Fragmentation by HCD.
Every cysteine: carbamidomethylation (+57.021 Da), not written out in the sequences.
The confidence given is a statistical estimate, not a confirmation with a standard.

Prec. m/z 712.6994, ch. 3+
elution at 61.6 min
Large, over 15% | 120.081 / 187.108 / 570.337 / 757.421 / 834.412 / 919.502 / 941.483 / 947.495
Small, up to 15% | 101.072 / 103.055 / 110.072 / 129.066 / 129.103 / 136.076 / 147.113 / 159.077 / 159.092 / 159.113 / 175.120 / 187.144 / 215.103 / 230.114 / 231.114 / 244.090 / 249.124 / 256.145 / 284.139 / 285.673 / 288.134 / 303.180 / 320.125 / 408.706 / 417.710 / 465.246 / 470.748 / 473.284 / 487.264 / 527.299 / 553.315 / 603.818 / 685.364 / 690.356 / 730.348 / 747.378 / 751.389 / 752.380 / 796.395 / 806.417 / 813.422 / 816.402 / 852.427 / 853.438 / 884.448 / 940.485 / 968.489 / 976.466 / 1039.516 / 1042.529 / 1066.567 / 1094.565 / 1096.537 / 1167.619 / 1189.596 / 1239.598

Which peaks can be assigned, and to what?
- y1 +R, 175.120
- y2 +Q, 303.180
- y4 +GL, 473.284
- y5 +P, 570.337
- y5++, 285.673
- y6 +D, 685.364
- y7 +Q, 813.422
- y9 +GA, 941.483
- y10 +T, 1042.529
- y11 +F, 1189.596
- b4, 527.299
- b5 +Y, 690.356
- b6 +G, 747.378
- b7 +S, 834.412
- b7++, 417.710
- b8 +I, 947.495
- b9 +F, 1094.565
- y5-NH3, 553.315
- y7-NH3, 796.395
- b6-NH3, 730.348
- b7-H2O, 816.402
- b7-H2O++, 408.706
- b8-H2O++, 465.246
- a7, 806.417
- a8, 919.502
- a9, 1066.567
- internal-GA, 129.066
- internal-TG, 159.077
- internal-TGA, 230.114
- internal-FT-H2O, 231.114
- internal-FT, 249.124
- imm Q, 101.072
- imm F, 120.081
- imm Y, 136.076

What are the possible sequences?
- RLQEYGSIFTGAQDPGLQR (firm, 99%)

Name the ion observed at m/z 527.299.
The ion observed at m/z 527.299 is b4. It represents the first 4 residues (RLQE), charge 1+.

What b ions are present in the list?
b4, b5, b6, b7, b8 and b9.